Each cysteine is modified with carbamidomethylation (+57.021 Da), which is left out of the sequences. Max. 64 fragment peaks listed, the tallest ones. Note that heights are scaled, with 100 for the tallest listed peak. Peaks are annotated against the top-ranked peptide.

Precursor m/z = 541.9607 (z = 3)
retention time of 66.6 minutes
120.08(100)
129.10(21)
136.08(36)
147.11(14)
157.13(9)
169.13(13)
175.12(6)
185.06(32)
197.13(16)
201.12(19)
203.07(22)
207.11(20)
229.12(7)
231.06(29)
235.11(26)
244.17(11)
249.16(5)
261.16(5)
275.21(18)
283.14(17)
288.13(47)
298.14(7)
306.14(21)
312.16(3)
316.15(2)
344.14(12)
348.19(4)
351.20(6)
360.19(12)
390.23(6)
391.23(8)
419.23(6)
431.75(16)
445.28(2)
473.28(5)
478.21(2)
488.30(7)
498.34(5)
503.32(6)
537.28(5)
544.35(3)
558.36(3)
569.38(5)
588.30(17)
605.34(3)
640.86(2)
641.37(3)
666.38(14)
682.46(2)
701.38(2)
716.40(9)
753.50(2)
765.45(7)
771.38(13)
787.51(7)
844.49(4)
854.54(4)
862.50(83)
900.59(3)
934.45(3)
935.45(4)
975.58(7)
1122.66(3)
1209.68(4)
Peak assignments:
- 120.08: immonium F
- 862.50: y7+
- 288.13: ASF-H2O internal
- 136.08: immonium Y
- 231.06: b2+
- 235.11: SF internal
- 203.07: a2+
- 129.10: y1-H2O+
- 306.14: ASF internal
- 207.11: SF-CO internal
- 201.12: DI-CO internal
- 275.21: y2+
- 588.30: PVYLD internal
- 197.13: PV internal
- 431.75: y7++
- 666.38: y5+
- 147.11: y1+
- 169.13: PV-CO internal
- 360.19: PVY internal
- 344.14: b3+
- 716.40: PVYLDK internal
- 488.30: y8++
- 229.12: DI internal
- 975.58: y8+
- 765.45: y6+
- 503.32: y4+
- 390.23: y3+
- 419.23: IASF internal
- 473.28: LPVY internal
- 261.16: FL internal
- 348.19: SFL internal
- 844.49: y7-H2O+
- 1209.68: y10+
- 1122.66: y9+
- 605.34: y10++
- 316.15: a3+
- 640.86: y11++
Match: DDIASFLPVYLDKK
How sure: 0.99
Modified residues: none
Chemical formula: C76H118N16O23
Bond coverage: 12 of 13
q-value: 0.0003
Order not fixed by the main ion series: none

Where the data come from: The sample was digested using trypsin. Recorded on Q Exactive HF.